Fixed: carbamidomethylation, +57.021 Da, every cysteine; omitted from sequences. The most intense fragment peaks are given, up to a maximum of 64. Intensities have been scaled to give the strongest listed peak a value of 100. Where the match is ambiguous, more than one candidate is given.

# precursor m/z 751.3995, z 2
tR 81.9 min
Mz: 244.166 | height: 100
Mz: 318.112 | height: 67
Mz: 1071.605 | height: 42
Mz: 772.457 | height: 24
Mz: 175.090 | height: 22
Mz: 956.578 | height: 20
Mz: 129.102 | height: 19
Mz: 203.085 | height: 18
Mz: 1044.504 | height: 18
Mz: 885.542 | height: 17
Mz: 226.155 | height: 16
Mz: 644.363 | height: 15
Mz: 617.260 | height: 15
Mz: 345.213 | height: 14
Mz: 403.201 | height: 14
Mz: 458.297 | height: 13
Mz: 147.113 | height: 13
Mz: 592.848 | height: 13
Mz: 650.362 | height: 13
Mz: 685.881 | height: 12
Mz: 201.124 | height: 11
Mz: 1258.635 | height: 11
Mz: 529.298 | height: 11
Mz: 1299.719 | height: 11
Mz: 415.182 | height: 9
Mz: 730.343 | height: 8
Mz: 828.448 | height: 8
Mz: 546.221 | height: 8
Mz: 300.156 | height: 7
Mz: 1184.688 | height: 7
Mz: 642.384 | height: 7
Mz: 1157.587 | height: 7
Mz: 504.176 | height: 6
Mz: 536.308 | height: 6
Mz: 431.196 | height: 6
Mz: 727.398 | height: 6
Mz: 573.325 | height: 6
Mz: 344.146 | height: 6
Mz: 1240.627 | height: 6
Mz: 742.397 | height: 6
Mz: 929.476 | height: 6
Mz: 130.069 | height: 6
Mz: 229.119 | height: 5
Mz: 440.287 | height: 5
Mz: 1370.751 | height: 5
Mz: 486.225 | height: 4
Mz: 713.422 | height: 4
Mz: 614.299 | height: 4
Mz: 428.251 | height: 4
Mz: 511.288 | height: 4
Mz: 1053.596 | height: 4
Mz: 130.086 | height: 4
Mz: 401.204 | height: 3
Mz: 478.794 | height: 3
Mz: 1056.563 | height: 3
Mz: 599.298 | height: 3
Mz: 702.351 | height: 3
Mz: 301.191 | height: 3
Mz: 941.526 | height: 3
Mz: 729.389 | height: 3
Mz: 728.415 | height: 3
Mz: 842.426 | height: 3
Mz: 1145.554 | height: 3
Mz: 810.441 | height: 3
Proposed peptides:
1. MADIDALKADITPK, probability 0.99
Elemental formula: C65H112N16O22S
Error: -0.9 ppm
Matched intensity: 88%
Source protein: Apolipoprotein A-I (LOC127362115, A0A8P4GDQ8)
Organism: Dicentrarchus labrax
Termini: one end was not made by the enzyme
Stretches of unproven order: none
Fragment annotation:
mz,ion
244.166,y2
318.112,b3
1071.605,y10
772.457,y7
175.090,a2
956.578,y9
129.102,y1-H2O
203.085,b2
1044.504,b10
885.542,y8
226.155,y2-H2O
644.363,y6
617.260,b6
345.213,y3
403.201,a4
458.297,y4
147.113,y1
592.848,y11^2
650.362,y12^2
685.881,y13^2
201.124,DI-CO internal
1258.635,b12
1299.719,y12
415.182,ADID internal
730.343,b7
546.221,b5
300.156,ADI internal
1184.688,y11
1157.587,b11
536.308,y10^2
431.196,b4
573.325,y5
344.146,DID internal
1240.627,b12-H2O
742.397,precursor-H2O^2
929.476,b9
229.119,DI internal
440.287,y4-H2O
1370.751,y13
428.251,DALK internal
1053.596,y10-H2O
130.086,y1-NH3
401.204,ADIT internal
478.794,y9^2
702.351,a7

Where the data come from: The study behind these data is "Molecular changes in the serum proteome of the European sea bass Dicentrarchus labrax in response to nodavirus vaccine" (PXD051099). The biological material was derived from Dicentrarchus labrax. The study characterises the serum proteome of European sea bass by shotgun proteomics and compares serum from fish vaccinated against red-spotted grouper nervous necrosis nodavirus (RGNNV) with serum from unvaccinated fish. Conditions of this sample: material: blood serum. Digest: trypsin. MS/MS acquired on Orbitrap Exploris 480.